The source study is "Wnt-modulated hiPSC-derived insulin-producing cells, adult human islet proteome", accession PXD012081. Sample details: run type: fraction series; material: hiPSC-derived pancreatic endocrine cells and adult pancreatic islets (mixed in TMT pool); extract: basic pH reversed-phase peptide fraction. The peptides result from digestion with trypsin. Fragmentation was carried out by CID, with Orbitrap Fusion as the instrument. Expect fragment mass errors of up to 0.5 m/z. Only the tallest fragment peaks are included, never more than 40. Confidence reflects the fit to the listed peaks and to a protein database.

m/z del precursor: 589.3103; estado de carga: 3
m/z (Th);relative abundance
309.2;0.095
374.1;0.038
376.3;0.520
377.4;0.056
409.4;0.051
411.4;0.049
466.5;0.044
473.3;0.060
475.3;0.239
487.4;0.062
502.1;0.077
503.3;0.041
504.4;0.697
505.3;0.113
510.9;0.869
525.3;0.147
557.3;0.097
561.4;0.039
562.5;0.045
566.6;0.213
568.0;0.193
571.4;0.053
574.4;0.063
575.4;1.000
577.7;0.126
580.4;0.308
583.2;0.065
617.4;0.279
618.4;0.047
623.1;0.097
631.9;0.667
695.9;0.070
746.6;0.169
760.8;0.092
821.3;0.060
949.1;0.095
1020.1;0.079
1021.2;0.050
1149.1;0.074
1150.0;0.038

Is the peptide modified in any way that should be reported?
Yes: a TMT 6/10/11-plex tag on the N-terminus, oxidation on M5 and a TMT 6/10/11-plex tag on K11.

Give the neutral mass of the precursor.
From (m/z − 1.00728) × 3 we get 1764.909 Da.

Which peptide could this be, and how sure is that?
[+229.1629]-QNSDM[+15.9949]QAELQK[+229.1629]
Chance of being right: 0.99

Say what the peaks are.
ion	m/z
y3(2+)	309.2
y1	376.3
y1 13C	377.4
y5(2+)	409.4
b5(2+)	411.4
y6(2+)	473.3
b6(2+)	475.3
y2-NH3	487.4
y2	504.4
y2 13C	505.3
b7(2+)	510.9
b8-H2O(2+) or b8-NH3(2+)	566.6
b8(2+)	575.4
y3	617.4
y3 13C	618.4
b9-H2O(2+)	623.1
b9(2+)	631.9
y4	746.6
b5	821.3

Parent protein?
Calcium-binding and coiled-coil domain-containing protein 2 (CALCOCO2, Q13137), residues 169 to 179.

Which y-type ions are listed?
y1, y2, y3, y4, y5 and y6.

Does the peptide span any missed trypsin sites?
None present.